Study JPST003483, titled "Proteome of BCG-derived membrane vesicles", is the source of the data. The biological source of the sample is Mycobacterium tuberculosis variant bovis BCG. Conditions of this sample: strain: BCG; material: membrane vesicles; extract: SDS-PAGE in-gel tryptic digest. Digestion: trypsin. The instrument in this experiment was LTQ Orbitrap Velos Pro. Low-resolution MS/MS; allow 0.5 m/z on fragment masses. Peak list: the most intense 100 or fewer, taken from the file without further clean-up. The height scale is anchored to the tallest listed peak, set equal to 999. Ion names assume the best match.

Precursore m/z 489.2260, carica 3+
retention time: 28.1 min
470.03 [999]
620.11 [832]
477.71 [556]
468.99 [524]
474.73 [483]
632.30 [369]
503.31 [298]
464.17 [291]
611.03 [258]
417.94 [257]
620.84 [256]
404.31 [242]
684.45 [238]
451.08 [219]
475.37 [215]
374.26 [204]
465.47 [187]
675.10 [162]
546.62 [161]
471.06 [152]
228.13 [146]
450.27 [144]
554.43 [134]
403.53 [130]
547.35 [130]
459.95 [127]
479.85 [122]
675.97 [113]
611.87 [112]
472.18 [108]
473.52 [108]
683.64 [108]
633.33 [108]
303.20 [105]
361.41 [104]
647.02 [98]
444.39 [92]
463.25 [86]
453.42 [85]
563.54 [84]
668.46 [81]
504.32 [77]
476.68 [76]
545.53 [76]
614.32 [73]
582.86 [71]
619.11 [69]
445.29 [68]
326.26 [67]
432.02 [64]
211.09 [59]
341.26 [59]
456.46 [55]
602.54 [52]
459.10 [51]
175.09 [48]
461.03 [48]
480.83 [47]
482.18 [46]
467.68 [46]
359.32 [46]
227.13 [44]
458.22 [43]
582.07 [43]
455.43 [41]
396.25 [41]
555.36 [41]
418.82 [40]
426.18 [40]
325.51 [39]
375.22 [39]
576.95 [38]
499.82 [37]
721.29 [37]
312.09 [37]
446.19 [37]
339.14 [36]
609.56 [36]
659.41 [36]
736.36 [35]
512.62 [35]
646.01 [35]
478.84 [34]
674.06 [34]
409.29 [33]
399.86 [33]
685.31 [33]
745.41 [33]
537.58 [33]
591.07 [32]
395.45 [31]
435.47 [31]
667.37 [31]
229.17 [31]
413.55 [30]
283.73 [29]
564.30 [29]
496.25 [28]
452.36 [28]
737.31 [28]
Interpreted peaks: 175.09 is y1, 228.13 is b2, 303.20 is y2, 341.26 is b3, 374.26 is y3, 375.22 is y3 M+1, 503.31 is y4, 504.32 is y4 M+1, 563.54 is y9^2, 620.11 is y10^2, 668.46 is b6
Potential peptides:
1. VQIQQAIEEAQR + an iron(III) ion in place of three protons (+52.911 Da) (site open): high, 90%
From protein: PspA protein (pspA, P9WHP5)